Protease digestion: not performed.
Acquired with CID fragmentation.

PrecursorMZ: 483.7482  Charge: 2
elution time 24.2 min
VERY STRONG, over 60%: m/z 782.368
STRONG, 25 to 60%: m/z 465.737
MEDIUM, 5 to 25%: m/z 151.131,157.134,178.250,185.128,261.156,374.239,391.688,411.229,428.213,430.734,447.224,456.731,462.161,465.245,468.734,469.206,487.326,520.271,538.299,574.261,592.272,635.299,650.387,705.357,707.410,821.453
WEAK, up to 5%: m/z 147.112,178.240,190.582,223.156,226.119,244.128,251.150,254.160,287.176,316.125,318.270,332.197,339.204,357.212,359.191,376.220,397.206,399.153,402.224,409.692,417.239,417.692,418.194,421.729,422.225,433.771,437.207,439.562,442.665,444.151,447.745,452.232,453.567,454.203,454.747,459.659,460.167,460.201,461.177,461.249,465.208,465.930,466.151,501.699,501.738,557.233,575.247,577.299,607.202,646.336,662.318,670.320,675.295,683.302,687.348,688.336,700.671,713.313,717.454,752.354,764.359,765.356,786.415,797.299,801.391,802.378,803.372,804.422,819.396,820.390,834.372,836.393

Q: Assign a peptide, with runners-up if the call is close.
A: {"AIFDGSTQK": 0.99}

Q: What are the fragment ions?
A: 147.112 (y1); 157.134 (a2); 185.128 (b2); 332.197 (b3); 359.191 (y3-NH3); 376.220 (y3); 391.688 (y7²⁺); 447.224 (b4); 520.271 (y5); 635.299 (y6); 764.359 (y7-H2O); 782.368 (y7); 802.378 (b8-H2O); 820.390 (b8)
Likely interfering peptide: GSNGYILNK, 2+, precursor 483.26. Ions: 261.156 (y2); 316.125 (b4); 374.239 (y3); 487.326 (y4); 592.272 (b6); 650.387 (y5); 705.357 (b7); 707.410 (y6); 819.396 (b8); 821.453 (y7)